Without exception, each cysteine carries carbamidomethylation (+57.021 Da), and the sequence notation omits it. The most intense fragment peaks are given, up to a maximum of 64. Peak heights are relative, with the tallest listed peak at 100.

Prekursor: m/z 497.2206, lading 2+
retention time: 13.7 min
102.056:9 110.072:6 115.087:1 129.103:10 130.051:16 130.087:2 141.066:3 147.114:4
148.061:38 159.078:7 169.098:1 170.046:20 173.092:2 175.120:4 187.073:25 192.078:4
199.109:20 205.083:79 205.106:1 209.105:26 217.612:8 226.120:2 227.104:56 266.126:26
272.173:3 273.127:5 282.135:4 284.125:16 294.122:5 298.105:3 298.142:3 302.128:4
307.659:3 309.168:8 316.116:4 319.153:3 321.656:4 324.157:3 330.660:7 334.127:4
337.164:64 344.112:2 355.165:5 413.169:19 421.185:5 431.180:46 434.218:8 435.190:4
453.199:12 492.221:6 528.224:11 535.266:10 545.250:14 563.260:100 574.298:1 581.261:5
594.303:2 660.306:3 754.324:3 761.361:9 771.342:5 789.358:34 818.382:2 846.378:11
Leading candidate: AHGAPEPEGE
Confidence: 0.99
PTMs: none
Mass error: +6.7 ppm
Matched intensity: 86%
Backbone bonds with an ion: 8 of 9
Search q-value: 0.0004
Observed mass: 992.427 Da
Specificity: one end was not made by the enzyme
Residues the ladder does not order: A1-H2
Fragment annotation: {"102.06": "imm. E", "110.07": "imm. H", "130.05": "y1-H2O", "148.06": "y1", "169.10": "int. AP", "187.07": "y2-H2O", "199.11": "int. PE-CO", "205.08": "y2", "209.11": "b2", "217.61": "b5 2+", "226.12": "int. GAP", "227.10": "int. PE", "266.13": "b3", "273.13": "b6-H2O 2+", "282.14": "b6 2+", "284.13": "int. PEG", "298.14": "int. APE", "309.17": "a4", "316.12": "y3-H2O", "319.15": "b4-H2O", "321.66": "b7-H2O 2+", "324.16": "int. PEP", "330.66": "b7 2+", "334.13": "y3", "337.16": "b4", "355.17": "int. GAPE", "413.17": "y4-H2O", "431.18": "y4", "434.22": "b5", "453.20": "int. PEPE", "535.27": "a6", "545.25": "b6-H2O", "563.26": "b6", "761.36": "a8", "771.34": "b8-H2O", "789.36": "b8", "818.38": "a9", "846.38": "b9"}

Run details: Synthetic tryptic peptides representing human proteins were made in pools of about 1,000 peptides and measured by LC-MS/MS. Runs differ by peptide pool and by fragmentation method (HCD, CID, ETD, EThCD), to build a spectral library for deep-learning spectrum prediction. Sample conditions: run type: standard; material: synthetic tryptic peptide pool. Instrument: Orbitrap Fusion ETD, HCD. The peptides are synthetic standards.